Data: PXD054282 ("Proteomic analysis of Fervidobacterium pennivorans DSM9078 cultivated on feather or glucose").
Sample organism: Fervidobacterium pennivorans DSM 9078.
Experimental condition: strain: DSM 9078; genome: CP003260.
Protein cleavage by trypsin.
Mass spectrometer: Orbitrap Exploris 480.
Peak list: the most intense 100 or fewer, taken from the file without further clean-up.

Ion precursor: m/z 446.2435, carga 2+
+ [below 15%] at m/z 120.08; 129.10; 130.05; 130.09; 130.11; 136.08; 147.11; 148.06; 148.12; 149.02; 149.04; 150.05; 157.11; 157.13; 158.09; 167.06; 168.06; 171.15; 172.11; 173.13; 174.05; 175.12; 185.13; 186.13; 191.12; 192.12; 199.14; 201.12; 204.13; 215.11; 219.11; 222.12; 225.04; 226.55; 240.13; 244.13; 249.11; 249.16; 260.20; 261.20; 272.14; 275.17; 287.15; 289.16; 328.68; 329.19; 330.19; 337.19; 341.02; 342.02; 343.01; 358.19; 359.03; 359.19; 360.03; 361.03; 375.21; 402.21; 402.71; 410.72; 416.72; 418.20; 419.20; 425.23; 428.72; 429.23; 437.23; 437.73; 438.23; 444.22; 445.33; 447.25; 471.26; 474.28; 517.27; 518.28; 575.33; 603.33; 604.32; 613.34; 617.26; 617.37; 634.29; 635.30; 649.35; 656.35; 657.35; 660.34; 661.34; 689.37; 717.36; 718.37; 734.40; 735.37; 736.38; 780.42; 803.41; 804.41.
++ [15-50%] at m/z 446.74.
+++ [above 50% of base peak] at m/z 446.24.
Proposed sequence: AFRVEGGR - very high
Calculated monoisotopic mass: 890.4722 Da
Mass error: +0.2 ppm
Explained intensity: 63%
From protein: Zn-dependent protease-like protein (Ferpe_1908, H9UEL4)
Location: 378-385
Organism: Fervidobacterium pennivorans
Precursor neutral mass: 890.472 Da
Order taken from the database: none
Assigned peaks: imm. F = 120.08, y1-H2O = 157.11, y1-NH3 = 158.09, y1 = 175.12, a2 = 191.12, a2 isotope = 192.12, y2-NH3 = 215.11, b2 = 219.11, y3-NH3 = 272.14, y3 = 289.16, y6-NH3++ = 328.68, y6++ = 337.19, b3-NH3 = 358.19, b3-NH3 isotope = 359.19, b3 = 375.21, y7-NH3++ = 402.21, y7-NH3++ isotope = 402.71, y7++ = 410.72, y4 = 418.20, y4 isotope = 419.20, precursor-H2O++ = 437.23, precursor-NH3++ = 437.73, precursor-NH3++ isotope = 438.23, precursor++ = 446.24, precursor++ isotope = 446.74, precursor++ 2nd isotope = 447.25, b4 = 474.28, y5 = 517.27, y5 isotope = 518.28, a5 = 575.33, b5 = 603.33, y6-NH3 = 656.35, y6-NH3 isotope = 657.35, b6 = 660.34, b6 isotope = 661.34, a7 = 689.37, b7 = 717.36, b7 isotope = 718.37, y7-NH3 = 803.41, y7-NH3 isotope = 804.41